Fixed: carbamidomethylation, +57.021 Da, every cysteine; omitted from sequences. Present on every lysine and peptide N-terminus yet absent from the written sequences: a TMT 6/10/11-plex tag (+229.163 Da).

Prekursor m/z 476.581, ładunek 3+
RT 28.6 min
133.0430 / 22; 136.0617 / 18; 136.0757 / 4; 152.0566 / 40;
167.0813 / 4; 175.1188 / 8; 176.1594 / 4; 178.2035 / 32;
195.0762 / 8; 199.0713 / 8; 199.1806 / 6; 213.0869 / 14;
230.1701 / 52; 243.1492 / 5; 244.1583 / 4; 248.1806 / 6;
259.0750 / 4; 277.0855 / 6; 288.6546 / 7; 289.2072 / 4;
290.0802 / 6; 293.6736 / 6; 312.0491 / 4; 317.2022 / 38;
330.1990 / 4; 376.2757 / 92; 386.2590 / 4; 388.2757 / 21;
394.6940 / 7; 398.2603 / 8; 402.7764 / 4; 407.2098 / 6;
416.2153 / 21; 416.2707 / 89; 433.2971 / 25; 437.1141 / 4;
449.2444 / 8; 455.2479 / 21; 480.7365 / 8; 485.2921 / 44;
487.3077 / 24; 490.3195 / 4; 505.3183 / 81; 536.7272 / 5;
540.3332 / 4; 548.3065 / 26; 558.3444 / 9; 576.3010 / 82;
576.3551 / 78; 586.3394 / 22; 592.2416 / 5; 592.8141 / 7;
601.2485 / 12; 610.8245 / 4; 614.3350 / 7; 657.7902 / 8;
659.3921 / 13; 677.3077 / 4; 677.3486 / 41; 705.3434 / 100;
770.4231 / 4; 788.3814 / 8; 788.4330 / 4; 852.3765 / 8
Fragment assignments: imm(C(cam)) = 133.0430, whole tag = 230.1701, y2-H2O(2+) = 244.1583, internal EM[Oxidation]-H2O = 259.0750, internal EM[Oxidation] = 277.0855, a1 = 289.2072, internal CE = 290.0802, b1 = 317.2022, y1 = 376.2757, a2 = 388.2757, b2-H2O = 398.2603, b2 = 416.2707, internal CEM[Oxidation] = 437.1141, precursor-CH4SO(3+) = 455.2479, y2-H2O = 487.3077, y2 = 505.3183, a3 = 548.3065, y3-H2O = 558.3444, b3 = 576.3010, y3 = 576.3551, y4-CH4SO = 659.3921, a4 = 677.3486, b4 = 705.3434, b5-CH4SO = 788.3814, y5-CH4SO = 788.4330, b5 = 852.3765
Peptide call: SVCEM[Oxidation]AEK - secure
Modifications: oxidation on M5
Chemical formula: C53[13C]8H104N12[15N]2O20S2
Bond coverage: 7 of 7
Protein's organism: Mus musculus
Precursor neutral mass: 1426.721 Da
Order not shown by the fragments: none

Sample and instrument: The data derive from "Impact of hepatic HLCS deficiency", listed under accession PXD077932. The sample was obtained from Mus musculus. The sample: run type: fraction series; material: liver; genotype: Hlcs floxed; time: 24 h fasted; tmt mix: eGFP-injected control and iCre-injected Hlcs liver knockout; fraction: 18. Proteins were subjected to digestion with trypsin. Fragment spectra were generated by HCD and measured on Orbitrap Fusion Lumos.